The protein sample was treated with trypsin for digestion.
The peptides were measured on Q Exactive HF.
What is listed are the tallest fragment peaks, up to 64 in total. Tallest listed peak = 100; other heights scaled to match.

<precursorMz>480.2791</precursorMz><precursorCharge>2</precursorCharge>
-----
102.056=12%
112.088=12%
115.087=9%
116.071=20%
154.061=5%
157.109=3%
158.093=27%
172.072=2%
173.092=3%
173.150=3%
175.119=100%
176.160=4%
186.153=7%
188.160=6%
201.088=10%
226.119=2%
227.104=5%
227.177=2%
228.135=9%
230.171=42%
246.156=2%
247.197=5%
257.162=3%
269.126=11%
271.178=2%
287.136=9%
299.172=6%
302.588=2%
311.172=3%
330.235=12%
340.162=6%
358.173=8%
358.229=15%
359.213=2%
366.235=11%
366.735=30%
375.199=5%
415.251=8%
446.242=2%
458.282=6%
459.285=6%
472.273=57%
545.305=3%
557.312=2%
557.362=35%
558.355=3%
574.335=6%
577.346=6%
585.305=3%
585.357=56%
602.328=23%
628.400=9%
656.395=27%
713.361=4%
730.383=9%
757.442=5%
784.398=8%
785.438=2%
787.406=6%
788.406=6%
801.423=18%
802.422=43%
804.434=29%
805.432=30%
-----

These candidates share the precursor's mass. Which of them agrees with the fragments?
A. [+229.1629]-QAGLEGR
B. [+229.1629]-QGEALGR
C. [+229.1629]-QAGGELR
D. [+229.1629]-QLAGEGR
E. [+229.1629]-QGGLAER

Candidate E.

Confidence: 0.98
What each peak is: 102.056 -> imm(E), 112.088 -> imm(R-NH3), 157.109 -> y1-H2O, 158.093 -> y1-NH3, 173.092 -> AE-CO internal, 175.119 -> y1, 201.088 -> AE internal, 228.135 -> GGL internal, 230.171 -> tag ion, 287.136 -> y2-NH3, 299.172 -> GGLA internal, 330.235 -> a1, 358.173 -> y3-NH3, 358.229 -> b1, 375.199 -> y3, 415.251 -> b2, 472.273 -> b3, 545.305 -> y5, 557.362 -> a4, 585.305 -> y6-NH3, 585.357 -> b4, 602.328 -> y6, 628.400 -> a5, 656.395 -> b5, 757.442 -> a6, 785.438 -> b6